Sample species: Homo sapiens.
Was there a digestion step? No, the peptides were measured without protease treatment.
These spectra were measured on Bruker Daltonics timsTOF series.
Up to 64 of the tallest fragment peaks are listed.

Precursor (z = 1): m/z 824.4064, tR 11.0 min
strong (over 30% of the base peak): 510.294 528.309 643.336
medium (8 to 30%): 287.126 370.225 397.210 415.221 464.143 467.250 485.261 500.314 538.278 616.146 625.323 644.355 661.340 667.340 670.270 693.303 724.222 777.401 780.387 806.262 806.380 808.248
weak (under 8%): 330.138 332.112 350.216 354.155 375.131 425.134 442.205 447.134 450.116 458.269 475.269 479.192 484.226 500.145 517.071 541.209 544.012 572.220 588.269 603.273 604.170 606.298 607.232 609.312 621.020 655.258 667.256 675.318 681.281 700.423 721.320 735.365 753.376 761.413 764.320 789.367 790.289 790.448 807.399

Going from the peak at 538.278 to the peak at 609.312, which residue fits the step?
Gap: 71.034 | Match: alanine (A) | Residue mass: 71.037

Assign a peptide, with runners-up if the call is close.
ASGAKLDY - almost certain

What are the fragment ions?
287.126: b4, 397.210: b5-18, 415.221: b5, 500.314: a6, 510.294: b6-18, 528.309: b6, 538.278: y4, 609.312: y5, 625.323: b7-18, 643.336: b7, 735.365: y7-18, 753.376: y7, 806.380: precursor-18, 807.399: precursor-17